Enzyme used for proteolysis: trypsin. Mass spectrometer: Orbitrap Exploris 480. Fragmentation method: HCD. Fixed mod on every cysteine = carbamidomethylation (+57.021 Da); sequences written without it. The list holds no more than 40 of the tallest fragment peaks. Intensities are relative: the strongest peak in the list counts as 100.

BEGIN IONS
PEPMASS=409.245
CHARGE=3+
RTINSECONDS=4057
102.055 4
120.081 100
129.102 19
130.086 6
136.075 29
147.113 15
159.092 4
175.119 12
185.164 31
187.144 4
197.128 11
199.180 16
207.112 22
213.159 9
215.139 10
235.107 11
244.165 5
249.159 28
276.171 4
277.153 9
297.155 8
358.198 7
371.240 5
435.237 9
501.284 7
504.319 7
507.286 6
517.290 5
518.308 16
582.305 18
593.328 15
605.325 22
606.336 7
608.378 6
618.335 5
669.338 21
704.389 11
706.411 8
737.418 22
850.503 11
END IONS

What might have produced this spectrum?
1) VLYIESVFKK 0.99

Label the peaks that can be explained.
102.055 is imm E | 120.081 is imm F | 129.102 is y1-H2O | 130.086 is y1-NH3 | 136.075 is imm Y | 147.113 is y1 | 185.164 is a2 | 213.159 is b2 | 249.159 is internal LY-CO | 276.171 is internal FK | 277.153 is internal LY | 504.319 is y4-NH3 | 507.286 is y8 2+ | 608.378 is y5 | 737.418 is y6 | 850.503 is y7

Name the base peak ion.
You are looking at imm F at m/z 120.081, which corresponds to the immonium ion of phenylalanine.

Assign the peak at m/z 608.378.
At m/z 608.378 the ion is y5, which denotes the last 5 residues (SVFKK), charge 1+.

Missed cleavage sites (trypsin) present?
Missed cleavage count: 1; located after K9.